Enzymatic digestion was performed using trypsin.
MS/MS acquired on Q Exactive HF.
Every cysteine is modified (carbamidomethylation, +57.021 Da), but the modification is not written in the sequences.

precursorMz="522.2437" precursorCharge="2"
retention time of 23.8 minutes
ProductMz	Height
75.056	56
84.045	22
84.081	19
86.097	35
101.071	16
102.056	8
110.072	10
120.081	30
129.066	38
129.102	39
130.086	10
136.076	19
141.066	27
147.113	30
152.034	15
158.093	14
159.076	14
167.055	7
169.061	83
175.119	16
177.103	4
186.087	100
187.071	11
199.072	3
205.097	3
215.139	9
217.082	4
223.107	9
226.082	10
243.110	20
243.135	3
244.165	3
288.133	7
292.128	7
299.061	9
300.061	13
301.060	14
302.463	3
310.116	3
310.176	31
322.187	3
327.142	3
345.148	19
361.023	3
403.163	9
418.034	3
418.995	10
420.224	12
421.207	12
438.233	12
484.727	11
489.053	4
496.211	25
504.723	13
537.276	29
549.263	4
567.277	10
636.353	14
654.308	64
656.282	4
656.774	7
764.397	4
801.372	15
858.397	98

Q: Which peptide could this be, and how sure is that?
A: GQGFSEQYK
Confidence: 0.99

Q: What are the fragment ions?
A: 84.045 imm. E-H2O, 84.081 imm. K-NH3, 101.071 imm. Q, 102.056 imm. E, 120.081 imm. F, 129.102 y1-H2O, 130.086 y1-NH3, 136.076 imm. Y, 147.113 y1, 158.093 a2, 169.061 b2-NH3, 177.103 int(GF-CO), 186.087 b2, 199.072 int(SE-H2O), 205.097 int(GF), 217.082 int(SE), 226.082 b3-NH3, 243.110 b3, 292.128 int(QY), 310.176 y2, 420.224 y3-H2O, 421.207 y3-NH3, 438.233 y3, 484.727 y8-H2O++, 549.263 y4-H2O, 567.277 y4, 654.308 y5, 801.372 y6, 858.397 y7

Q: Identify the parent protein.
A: beta-N-acetylhexosaminidase (A0A7M7H8I5), residues 533 to 541 (not unique: other genes encoding it, 1).